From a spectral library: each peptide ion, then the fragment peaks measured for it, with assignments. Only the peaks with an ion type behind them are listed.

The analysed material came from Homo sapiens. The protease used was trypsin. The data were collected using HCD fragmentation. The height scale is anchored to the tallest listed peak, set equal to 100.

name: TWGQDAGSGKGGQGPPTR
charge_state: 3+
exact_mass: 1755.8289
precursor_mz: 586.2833
peaks:
  - Mz: 129.066
    intensity: 36
    assignment: "AG internal"
  - Mz: 159.091
    intensity: 4
    assignment: "Imm-W"
  - Mz: 175.119
    intensity: 16
    assignment: "y1"
  - Mz: 186.088
    intensity: 5
    assignment: "GQ internal"
  - Mz: 186.124
    intensity: 4
    assignment: "GK internal"
  - Mz: 260.140
    intensity: 73
    assignment: "a2"
  - Mz: 270.121
    intensity: 4
    assignment: "b2-H2O"
  - Mz: 288.135
    intensity: 40
    assignment: "b2"
  - Mz: 301.114
    intensity: 5
    assignment: "GQD internal"
  - Mz: 470.272
    intensity: 25
    assignment: "y4"
  - Mz: 521.272
    intensity: 4
    assignment: "y11++"
  - Mz: 527.293
    intensity: 25
    assignment: "y5"
  - Mz: 549.786
    intensity: 22
    assignment: "y12++"
  - Mz: 642.818
    intensity: 18
    assignment: "y14++"
  - Mz: 735.359
    intensity: 100
    assignment: "y16++"
  - Mz: 769.392
    intensity: 60
    assignment: "y8"
  - Mz: 954.500
    intensity: 8
    assignment: "y10"
  - Mz: 1041.534
    intensity: 6
    assignment: "y11"
  - Mz: 1098.568
    intensity: 8
    assignment: "y12"
Confidence: confident

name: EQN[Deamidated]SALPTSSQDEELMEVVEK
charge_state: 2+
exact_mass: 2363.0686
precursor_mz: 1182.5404
peaks:
  - Mz: 147.113
    intensity: 9
    assignment: "y1"
  - Mz: 240.097
    intensity: 48
    assignment: "b2-H2O"
  - Mz: 256.092
    intensity: 28
    assignment: "N[Deamidated]SA-H2O internal"
  - Mz: 258.108
    intensity: 12
    assignment: "b2"
  - Mz: 258.145
    intensity: 14
    assignment: "y2-H2O"
  - Mz: 274.103
    intensity: 25
    assignment: "N[Deamidated]SA internal"
  - Mz: 276.155
    intensity: 13
    assignment: "y2"
  - Mz: 355.124
    intensity: 32
    assignment: "b3-H2O"
  - Mz: 373.135
    intensity: 11
    assignment: "b3"
  - Mz: 375.222
    intensity: 23
    assignment: "y3"
  - Mz: 387.186
    intensity: 13
    assignment: "N[Deamidated]SAL internal"
  - Mz: 442.156
    intensity: 35
    assignment: "b4-H2O"
  - Mz: 474.290
    intensity: 19
    assignment: "y4"
  - Mz: 501.229
    intensity: 16
    assignment: "PTSSQ internal"
  - Mz: 503.208
    intensity: 11
    assignment: "a5"
  - Mz: 513.194
    intensity: 29
    assignment: "b5-H2O"
  - Mz: 531.203
    intensity: 15
    assignment: "b5"
  - Mz: 603.332
    intensity: 17
    assignment: "y5"
  - Mz: 616.254
    intensity: 13
    assignment: "PTSSQD internal"
  - Mz: 616.296
    intensity: 14
    assignment: "a6"
  - Mz: 626.277
    intensity: 16
    assignment: "b6-H2O"
  - Mz: 644.285
    intensity: 17
    assignment: "b6"
  - Mz: 734.376
    intensity: 21
    assignment: "y6"
  - Mz: 847.463
    intensity: 16
    assignment: "y7"
  - Mz: 976.490
    intensity: 9
    assignment: "y8"
  - Mz: 1105.531
    intensity: 13
    assignment: "y9"
  - Mz: 1522.689
    intensity: 17
    assignment: "y13"
  - Mz: 1720.789
    intensity: 100
    assignment: "y15"
Confidence: confident